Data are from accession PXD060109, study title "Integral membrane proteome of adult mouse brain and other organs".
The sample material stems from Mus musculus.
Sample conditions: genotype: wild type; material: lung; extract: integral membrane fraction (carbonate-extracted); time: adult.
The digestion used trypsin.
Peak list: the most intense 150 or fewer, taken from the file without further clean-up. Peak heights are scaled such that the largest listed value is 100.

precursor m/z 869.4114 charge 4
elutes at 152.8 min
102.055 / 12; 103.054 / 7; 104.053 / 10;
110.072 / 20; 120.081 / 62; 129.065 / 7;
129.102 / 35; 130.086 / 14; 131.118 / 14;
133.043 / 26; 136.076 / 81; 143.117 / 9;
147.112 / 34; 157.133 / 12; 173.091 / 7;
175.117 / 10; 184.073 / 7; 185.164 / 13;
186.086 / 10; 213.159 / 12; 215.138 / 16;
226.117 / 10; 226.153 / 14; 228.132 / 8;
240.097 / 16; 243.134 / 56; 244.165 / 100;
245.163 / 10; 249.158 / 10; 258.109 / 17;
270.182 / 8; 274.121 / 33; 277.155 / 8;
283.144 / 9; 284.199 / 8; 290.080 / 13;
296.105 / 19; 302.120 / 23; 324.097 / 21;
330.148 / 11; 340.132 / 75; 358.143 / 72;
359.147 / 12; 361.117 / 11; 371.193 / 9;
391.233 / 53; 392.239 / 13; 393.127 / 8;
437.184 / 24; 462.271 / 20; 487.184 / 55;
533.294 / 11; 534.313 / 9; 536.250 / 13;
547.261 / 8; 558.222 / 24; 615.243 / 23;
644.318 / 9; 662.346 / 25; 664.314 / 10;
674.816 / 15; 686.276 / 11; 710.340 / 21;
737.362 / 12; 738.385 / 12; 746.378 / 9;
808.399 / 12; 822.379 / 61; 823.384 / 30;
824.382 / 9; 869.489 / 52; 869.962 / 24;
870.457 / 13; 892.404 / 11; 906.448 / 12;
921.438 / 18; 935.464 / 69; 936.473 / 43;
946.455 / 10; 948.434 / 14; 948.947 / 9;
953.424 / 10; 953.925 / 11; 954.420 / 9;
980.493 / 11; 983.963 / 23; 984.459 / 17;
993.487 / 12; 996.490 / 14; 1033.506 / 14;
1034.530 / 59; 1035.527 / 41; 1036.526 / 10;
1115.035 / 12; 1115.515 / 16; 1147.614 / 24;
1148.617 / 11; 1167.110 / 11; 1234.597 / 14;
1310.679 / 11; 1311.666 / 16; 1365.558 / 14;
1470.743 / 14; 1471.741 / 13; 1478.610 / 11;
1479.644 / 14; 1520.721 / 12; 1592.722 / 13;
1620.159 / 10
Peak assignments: 147.112 = y(1) +K, 244.165 = y(2) +P, 391.233 = y(3) +F, 462.271 = y(4) +A, 662.346 = y(6) +EA, 822.379 = y(7) +C(+57.02), 935.464 = y(8) +L, 1034.530 = y(9) +V, 1147.614 = y(10) +L, 1310.679 = y(11) +Y, 808.399 = y(28) 4+, 358.143 = b(3) +C(+39.99)TL, 487.184 = b(4) +E, 558.222 = b(5) +A, 615.243 = b(6) +G, 686.276 = b(7) +A, 1365.558 = b(12), 953.424 = b(17) 2+, 129.102 = y(1)-H2O, 130.086 = y(1)-NH3, 226.153 = y(2)-H2O, 340.132 = b(3)-H2O, 330.148 = a(3), 129.065 = internal AG, 185.164 = internal LV-CO, 186.086 = internal QG, 213.159 = internal LV, 215.138 = internal TL, 240.097 = internal EQ-H2O, 243.134 = internal LE, 249.158 = internal YI-CO, 258.109 = internal EQ, 274.121 = internal LC(+57.02), 277.155 = internal YI, 290.080 = internal C(+57.02)E, 361.117 = internal C(+57.02)EA, 371.193 = internal IEQ, 437.184 = internal C(+57.02)YL, 536.250 = internal VC(+57.02)YL, 102.055 = E immonium, 104.053 = M immonium, 110.072 = H immonium, 120.081 = F immonium, 133.043 = C(cam) immonium, 136.076 = Y immonium, 359.147 = b(3) M+1, 392.239 = y(3) M+1, 823.384 = y(7) M+1, 824.382 = y(7) M+2, 936.473 = y(8) M+1, 953.925 = b(17) 2+ M+1, 954.420 = b(17) 2+ M+2, 1035.527 = y(9) M+1, 1036.526 = y(9) M+2, 1148.617 = y(10) M+1
Best match: C(+39.99)TLEAGAMTFHYIIEQGVC(+57.02)YLVLC(+57.02)EAAFPK, 0.70 or something else, 0.30
Neutral mass: 3473.616 Da